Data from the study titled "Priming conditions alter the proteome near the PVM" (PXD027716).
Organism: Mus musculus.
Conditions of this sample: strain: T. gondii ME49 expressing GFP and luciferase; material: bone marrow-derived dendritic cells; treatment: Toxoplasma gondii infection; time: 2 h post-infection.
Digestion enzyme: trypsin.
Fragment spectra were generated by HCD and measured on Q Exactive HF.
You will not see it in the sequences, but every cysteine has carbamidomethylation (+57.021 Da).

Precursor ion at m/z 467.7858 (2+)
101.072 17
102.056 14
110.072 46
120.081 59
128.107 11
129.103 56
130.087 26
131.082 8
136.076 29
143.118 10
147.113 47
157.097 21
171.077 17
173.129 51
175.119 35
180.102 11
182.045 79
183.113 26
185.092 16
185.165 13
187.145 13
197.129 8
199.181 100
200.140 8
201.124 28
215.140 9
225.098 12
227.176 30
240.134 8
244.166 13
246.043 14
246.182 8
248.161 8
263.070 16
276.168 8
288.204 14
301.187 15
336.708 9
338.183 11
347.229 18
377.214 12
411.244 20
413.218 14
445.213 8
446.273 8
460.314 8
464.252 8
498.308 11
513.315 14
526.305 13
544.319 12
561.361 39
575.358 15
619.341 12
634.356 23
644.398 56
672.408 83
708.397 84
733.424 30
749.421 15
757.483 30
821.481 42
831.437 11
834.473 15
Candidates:
  ILM[+15.9949]TLTVK, probability 0.99
Intensity explained: 37%
Bonds covered: 7 of 7
Measured neutral mass: 933.557 Da
Order not fixed by the main ion series: none
Identified fragments:
| m/z | ion |
|---|---|
| 147.113 | y1 |
| 246.182 | y2 |
| 347.229 | y3 |
| 460.314 | y4 |
| 561.361 | y5 |
| 708.397 | y6 |
| 821.481 | y7 |
| 411.244 | y7²⁺ |
| 227.176 | b2 |
| 129.103 | y1-H2O |
| 130.087 | y1-NH3 |
| 644.398 | y6-CH4SO |
| 757.483 | y7-CH4SO |
| 199.181 | a2 |